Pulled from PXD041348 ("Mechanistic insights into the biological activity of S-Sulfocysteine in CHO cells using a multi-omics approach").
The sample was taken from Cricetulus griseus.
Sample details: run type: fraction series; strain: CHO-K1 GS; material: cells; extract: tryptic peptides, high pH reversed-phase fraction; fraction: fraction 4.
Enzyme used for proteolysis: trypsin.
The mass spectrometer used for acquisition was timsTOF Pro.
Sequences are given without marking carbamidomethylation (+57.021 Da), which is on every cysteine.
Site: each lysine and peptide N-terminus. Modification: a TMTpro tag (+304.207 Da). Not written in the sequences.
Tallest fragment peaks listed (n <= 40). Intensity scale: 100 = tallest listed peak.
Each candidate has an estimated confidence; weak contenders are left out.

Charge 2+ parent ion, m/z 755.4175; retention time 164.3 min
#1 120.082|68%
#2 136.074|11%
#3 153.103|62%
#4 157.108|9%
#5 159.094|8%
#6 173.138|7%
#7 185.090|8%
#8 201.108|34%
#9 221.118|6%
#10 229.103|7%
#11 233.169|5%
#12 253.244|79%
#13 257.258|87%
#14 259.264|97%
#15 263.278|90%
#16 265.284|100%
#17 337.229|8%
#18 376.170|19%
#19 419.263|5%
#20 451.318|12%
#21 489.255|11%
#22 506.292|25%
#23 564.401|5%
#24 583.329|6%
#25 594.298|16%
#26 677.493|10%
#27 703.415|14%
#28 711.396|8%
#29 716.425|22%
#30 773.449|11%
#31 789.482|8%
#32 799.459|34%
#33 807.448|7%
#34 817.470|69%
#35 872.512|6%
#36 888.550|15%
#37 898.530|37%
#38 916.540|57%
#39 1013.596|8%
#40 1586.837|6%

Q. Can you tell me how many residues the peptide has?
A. Its length is 11 residues.

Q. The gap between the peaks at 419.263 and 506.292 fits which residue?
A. The gap equals 87.029 and corresponds to serine (S), which has a residue mass of 87.032.

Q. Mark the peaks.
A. 594.298: y5+; 419.263: b1+ +N; 506.292: b2+ +S; 716.425: b4+ +PL; 817.470: b5+ +T; 916.540: b6+ +V; 1013.596: b7+ +P; 489.255: b2-NH3+; 799.459: b5-H2O+; 898.530: b6-H2O+; 789.482: a5+; 888.550: a6+; 376.170: PMF internal; 120.082: Imm-F

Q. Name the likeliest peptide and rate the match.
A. NSPLTVPMFLS
Assignment confidence: 0.99
Also possible: none close

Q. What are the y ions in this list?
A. y5.